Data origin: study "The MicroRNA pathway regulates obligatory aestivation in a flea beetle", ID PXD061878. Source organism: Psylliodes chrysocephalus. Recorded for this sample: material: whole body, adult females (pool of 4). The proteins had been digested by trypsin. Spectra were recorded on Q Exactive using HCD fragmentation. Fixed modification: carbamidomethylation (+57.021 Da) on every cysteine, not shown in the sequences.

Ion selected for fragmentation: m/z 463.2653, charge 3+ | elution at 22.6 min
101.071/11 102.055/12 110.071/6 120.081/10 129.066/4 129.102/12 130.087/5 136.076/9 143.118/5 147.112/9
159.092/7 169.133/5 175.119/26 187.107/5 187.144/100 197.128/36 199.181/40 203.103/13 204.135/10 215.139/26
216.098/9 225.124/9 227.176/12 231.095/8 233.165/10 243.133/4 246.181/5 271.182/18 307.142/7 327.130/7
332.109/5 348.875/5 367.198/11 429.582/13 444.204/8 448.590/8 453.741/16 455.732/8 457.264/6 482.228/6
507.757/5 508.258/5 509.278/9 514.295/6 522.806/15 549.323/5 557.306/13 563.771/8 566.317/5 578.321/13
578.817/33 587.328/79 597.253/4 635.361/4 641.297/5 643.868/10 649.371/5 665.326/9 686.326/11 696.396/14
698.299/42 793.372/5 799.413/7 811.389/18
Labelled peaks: 175.119 y1 +R, 271.182 y4^2+ +PLR, 522.806 y8^2+, 348.875 y8^3+, 587.328 y9^2+ +E, 643.868 y10^2+ +I, 429.582 y10^3+, 215.139 b2 +TI, 514.295 y8-17^2+, 578.321 y9-18^2+, 578.817 y9-17^2+, 635.361 y10-17^2+, 197.128 b2-18, 187.144 a2, 457.264 p-18^3+, 225.124 IE-18 internal, 243.133 IE internal, 102.055 imm. E, 120.081 imm. F
Best hit: TIEAFREPLRR
Assignment confidence: 0.99
PTMs: none
Calculated mass: 1386.7732 Da
Error: +0.6 ppm
Explained intensity: 50%
Cleavages seen: 5 of 10
Protein: Phosphoglycerate kinase (PSYICH_LOCUS11783, A0A9P0D9P9)
Residues: 347-357
Protein's organism: Psylliodes chrysocephalus
Observed mass: 1386.774 Da
Residues whose order the peaks leave open: A4-E7, P8-R10
Further peaks fit a co-eluting peptide: LLTDDYGK/2 at m/z 462.74, with 147.112 y1, 204.135 y2, 227.176 b2, 367.198 y3, 482.228 y4, 597.253 y5, 698.299 y6